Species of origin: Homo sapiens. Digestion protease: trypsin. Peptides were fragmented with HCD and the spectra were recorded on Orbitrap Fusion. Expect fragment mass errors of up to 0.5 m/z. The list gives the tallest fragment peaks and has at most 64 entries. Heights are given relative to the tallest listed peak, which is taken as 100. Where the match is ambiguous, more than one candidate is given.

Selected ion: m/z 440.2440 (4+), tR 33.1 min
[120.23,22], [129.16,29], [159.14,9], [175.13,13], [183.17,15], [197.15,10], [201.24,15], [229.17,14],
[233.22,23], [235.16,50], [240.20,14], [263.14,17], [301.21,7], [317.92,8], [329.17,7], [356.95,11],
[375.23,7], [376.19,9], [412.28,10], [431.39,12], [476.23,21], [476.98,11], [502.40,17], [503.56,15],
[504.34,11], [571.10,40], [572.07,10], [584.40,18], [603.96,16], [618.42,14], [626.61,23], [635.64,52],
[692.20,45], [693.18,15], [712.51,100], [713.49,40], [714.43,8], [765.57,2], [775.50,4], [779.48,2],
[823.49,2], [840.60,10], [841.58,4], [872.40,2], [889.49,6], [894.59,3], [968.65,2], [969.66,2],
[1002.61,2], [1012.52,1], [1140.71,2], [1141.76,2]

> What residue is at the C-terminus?
Residue: lysine (K).

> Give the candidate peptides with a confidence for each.
LDFLEGDQKPLAQRK, probability 0.99

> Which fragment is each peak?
[(431.39, "y3"), (502.40, "y4"), (712.51, "y6"), (356.95, "y6²⁺"), (840.60, "y7"), (968.65, "y8"), (1140.71, "y10"), (571.10, "y10²⁺"), (635.64, "y11²⁺"), (692.20, "y12²⁺"), (765.57, "y13²⁺"), (229.17, "b2"), (376.19, "b3"), (618.42, "b5"), (129.16, "y1-H2O"), (626.61, "y11-H2O²⁺"), (201.24, "a2"), (120.23, "imm(F)"), (713.49, "y6 13C"), (841.58, "y7 13C")]